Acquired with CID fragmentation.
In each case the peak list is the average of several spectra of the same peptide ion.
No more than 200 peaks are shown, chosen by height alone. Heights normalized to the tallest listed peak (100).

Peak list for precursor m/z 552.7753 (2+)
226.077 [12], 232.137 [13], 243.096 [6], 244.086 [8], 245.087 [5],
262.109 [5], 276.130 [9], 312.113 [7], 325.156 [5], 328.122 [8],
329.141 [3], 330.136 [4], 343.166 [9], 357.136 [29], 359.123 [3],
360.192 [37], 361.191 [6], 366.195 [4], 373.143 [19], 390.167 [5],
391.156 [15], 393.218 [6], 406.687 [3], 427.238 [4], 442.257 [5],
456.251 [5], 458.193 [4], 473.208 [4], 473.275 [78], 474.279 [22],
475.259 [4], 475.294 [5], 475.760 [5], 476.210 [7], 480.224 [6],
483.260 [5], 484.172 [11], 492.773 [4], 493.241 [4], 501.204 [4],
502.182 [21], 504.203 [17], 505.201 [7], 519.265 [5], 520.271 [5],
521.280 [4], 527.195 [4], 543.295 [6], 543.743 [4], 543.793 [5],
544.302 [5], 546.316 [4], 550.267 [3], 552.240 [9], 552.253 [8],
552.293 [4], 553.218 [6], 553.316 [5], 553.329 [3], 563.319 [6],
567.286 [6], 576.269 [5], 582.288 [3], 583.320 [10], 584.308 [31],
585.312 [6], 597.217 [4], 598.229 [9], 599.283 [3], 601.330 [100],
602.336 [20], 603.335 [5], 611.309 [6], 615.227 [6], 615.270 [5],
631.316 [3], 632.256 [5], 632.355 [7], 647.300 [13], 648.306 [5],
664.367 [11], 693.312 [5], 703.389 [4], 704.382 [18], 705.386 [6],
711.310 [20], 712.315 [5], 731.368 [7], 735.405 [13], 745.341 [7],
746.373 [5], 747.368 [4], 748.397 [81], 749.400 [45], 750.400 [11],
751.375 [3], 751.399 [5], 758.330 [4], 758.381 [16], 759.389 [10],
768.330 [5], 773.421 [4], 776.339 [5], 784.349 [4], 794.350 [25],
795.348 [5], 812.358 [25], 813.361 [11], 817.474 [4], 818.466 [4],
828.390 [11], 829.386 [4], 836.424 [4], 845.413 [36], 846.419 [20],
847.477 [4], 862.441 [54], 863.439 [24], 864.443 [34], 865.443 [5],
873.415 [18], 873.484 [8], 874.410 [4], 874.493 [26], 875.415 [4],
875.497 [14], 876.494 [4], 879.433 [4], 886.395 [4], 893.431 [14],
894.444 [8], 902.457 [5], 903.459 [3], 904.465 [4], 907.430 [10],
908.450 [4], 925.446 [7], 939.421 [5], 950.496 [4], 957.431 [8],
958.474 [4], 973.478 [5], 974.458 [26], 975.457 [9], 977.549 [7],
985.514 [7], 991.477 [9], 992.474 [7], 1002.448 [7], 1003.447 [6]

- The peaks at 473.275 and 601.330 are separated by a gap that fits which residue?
  Gap: 128.055 | Match: glutamine (Q) | Residue mass: 128.059

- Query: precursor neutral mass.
  1103.536 Da, obtained as 2 × (m/z − 1.00728).

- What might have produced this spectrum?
  [+42.0106]-AENFQLQGR
Confidence: near certain

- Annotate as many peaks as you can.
  226.077 internal-EN-18; 232.137 y2; 243.096 b2; 244.086 internal-EN; 276.130 internal-FQ; 329.141 a3; 343.166 y3-17; 357.136 b3; 360.192 y3; 361.191 y3 13C; 366.195 y6-17^2; 373.143 internal-ENF-18; 390.167 internal-NFQ; 391.156 internal-ENF; 456.251 y4-17; 473.275 y4; 474.279 y4 13C; 476.210 a4; 504.203 b4; 505.201 b4 13C; 584.308 y5-17; 585.312 y5-17 13C; 601.330 y5; 602.336 y5 13C; 603.335 y5 13C2; 615.227 b5-17; 632.256 b5; 731.368 y6-17; 745.341 b6; 748.397 y6; 749.400 y6 13C; 750.400 y6 13C2; 751.399 y6 13C3; 845.413 y7-17; 846.419 y7-17 13C; 862.441 y7; 863.439 y7 13C; 973.478 y8-18; 974.458 y8-17; 975.457 y8-17 13C; 991.477 y8; 992.474 y8 13C